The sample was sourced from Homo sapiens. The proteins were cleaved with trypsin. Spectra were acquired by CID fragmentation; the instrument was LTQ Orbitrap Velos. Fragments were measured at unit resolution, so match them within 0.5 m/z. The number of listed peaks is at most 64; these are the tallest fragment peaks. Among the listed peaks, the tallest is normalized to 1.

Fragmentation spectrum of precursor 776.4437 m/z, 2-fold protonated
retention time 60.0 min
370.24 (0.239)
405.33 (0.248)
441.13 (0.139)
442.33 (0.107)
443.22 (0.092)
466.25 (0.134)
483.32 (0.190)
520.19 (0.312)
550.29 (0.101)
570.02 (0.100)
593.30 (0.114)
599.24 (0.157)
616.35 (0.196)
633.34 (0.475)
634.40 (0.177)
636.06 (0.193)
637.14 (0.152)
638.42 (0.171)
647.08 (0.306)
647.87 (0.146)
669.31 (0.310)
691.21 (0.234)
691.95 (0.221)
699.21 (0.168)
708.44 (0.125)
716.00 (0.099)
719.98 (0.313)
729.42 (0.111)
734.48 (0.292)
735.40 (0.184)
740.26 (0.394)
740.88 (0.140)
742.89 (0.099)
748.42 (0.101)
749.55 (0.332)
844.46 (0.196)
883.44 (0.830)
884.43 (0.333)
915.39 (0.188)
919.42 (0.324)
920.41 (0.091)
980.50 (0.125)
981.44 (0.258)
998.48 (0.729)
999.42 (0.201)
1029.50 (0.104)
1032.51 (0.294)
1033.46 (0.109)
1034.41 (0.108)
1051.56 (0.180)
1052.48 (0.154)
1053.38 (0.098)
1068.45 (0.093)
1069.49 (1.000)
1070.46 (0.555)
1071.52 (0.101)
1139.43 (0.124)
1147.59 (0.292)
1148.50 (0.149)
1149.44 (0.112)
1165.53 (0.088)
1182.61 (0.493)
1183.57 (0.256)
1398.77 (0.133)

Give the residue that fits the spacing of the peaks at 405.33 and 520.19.
The step is 114.86; aspartate (D) has residue mass 115.03 and matches it.

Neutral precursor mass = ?
Mass (neutral) 1550.873 Da, computed as (m/z − 1.00728) × 2.

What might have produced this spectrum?
LGAQLADLHLDNK(+8)K(+8)
Chance of being right: 99%

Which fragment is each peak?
{"370.24": "b4", "405.33": "y3", "466.25": "b5-NH3", "483.32": "b5", "520.19": "y4", "633.34": "y5", "634.40": "y5 M+1", "669.31": "b7", "719.98": "y13^2", "883.44": "y7", "884.43": "y7 M+1", "919.42": "b9", "920.41": "b9 M+1", "980.50": "y8-H2O", "981.44": "y8-NH3", "998.48": "y8", "999.42": "y8 M+1", "1032.51": "b10", "1033.46": "b10 M+1", "1051.56": "y9-H2O", "1069.49": "y9", "1070.46": "y9 M+1", "1147.59": "b11", "1148.50": "b11 M+1", "1182.61": "y10", "1183.57": "y10 M+1"}

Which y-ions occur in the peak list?
y3, y4, y5, y7, y8, y9, y10 and y13.

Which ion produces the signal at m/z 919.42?
Peak m/z 919.42 -> b9: the first 9 residues (LGAQLADLH), charge 1+.

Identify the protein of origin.
Ketosamine-3-kinase (FN3KRP, Q9HA64), residues 103 to 116.

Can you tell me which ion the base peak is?
The ion at m/z 1069.49 is y9, corresponding to the last 9 residues (ADLHLDNKK), charge 1+.